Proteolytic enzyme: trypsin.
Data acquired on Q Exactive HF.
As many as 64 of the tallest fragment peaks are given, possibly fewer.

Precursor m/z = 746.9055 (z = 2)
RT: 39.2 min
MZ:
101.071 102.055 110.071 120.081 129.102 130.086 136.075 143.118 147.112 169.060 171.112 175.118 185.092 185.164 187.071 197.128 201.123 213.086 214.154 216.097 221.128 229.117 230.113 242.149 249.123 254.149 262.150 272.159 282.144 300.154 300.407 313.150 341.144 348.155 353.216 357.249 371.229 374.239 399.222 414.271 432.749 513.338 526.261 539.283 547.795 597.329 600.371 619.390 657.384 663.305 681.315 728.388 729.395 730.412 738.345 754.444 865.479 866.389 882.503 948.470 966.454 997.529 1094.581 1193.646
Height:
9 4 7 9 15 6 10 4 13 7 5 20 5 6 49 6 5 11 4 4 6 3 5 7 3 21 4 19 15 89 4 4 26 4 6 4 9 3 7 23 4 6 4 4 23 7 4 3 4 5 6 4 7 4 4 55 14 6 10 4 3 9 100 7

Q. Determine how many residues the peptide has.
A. The peptide has 15 residues.

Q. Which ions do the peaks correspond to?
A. 147.112 [y(1)] | 357.249 [y(3)] | 414.271 [y(4)] | 513.338 [y(5)] | 600.371 [y(6)] | 754.444 [y(8)] | 882.503 [y(9)] | 997.529 [y(10)] | 1094.581 [y(11)] | 547.795 [y(11)++] | 1193.646 [y(12)] | 597.329 [y(12)++] | 187.071 [b(2)] | 300.154 [b(3)] | 399.222 [b(4)] | 129.102 [y(1)-H2O] | 130.086 [y(1)-NH3] | 865.479 [y(9)-NH3] | 432.749 [y(9)-H2O++] | 539.283 [y(11)-NH3++] | 169.060 [b(2)-H2O] | 282.144 [b(3)-H2O] | 102.055 [a(1)] | 272.159 [a(3)] | 371.229 [a(4)] | 143.118 [internal GI-CO] | 171.112 [internal GI] | 185.092 [internal PD-CO] | 197.128 [internal VP] | 213.086 [internal PD] | 254.149 [internal VGP] | 341.144 [internal PDQ] | 101.071 [imm. Q]

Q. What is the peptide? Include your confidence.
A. EGIVPDQPGSVGPIK, probability 99%

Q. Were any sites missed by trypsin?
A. No, none.

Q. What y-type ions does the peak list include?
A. y1, y3, y4, y5, y6, y8, y9, y10, y11 and y12.

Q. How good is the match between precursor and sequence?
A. Using the theoretical m/z of 746.9039, one obtains an error of +2.1 ppm.